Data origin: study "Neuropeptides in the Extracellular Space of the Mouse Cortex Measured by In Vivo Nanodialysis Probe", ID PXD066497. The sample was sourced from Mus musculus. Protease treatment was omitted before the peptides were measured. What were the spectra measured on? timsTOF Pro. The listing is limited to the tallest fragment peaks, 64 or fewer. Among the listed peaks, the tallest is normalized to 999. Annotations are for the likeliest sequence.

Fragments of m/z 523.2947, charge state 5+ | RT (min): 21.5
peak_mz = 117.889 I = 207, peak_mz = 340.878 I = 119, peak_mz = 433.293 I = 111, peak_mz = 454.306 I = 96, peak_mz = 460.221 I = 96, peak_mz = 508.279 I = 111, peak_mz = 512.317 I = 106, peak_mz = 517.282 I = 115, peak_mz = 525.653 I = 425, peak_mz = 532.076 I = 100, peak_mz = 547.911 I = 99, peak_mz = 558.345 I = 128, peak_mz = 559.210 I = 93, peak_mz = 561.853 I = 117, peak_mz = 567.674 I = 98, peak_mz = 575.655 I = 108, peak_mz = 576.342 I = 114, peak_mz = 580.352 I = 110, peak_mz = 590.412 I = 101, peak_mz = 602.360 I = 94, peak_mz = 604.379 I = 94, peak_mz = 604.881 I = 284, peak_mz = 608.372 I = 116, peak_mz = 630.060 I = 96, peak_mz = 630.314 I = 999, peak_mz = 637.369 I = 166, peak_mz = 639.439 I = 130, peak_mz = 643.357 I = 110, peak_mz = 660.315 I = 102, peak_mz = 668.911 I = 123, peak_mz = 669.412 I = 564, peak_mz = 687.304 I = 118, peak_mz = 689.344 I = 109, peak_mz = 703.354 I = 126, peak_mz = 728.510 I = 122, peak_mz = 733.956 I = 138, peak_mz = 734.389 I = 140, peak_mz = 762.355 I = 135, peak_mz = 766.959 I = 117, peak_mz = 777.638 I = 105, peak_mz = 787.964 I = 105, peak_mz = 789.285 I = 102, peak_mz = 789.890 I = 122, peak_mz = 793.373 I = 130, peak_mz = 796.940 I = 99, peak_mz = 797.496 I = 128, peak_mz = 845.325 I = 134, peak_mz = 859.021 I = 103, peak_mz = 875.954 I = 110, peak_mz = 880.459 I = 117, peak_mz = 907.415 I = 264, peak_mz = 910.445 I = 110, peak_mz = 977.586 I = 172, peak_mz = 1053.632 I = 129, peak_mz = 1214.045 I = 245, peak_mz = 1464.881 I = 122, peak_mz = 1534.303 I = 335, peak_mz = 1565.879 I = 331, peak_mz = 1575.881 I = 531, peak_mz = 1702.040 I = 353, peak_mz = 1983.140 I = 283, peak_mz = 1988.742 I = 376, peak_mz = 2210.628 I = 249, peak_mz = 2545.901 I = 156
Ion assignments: 604.379 [y10^2] | 668.911 [y11^2 +E] | 1464.881 [y12 +K] | 1983.140 [y16] | 630.314 [b6] | 793.373 [b7 +Y] | 907.415 [b8 +N] | 703.354 [b12^2] | 787.964 [y13-18^2]
Likeliest peptide: GRTLSDYNIQKESTLHLVLRLR
Confidence: 90%
Chemical formula: C114H194N36O34 | Calculated mass: 2611.4558 Da | Precursor mass error: -7.1 ppm | Share of listed intensity explained: 20% | Order not fixed by the main ion series: G1-D6, I9-Q10, S13-R22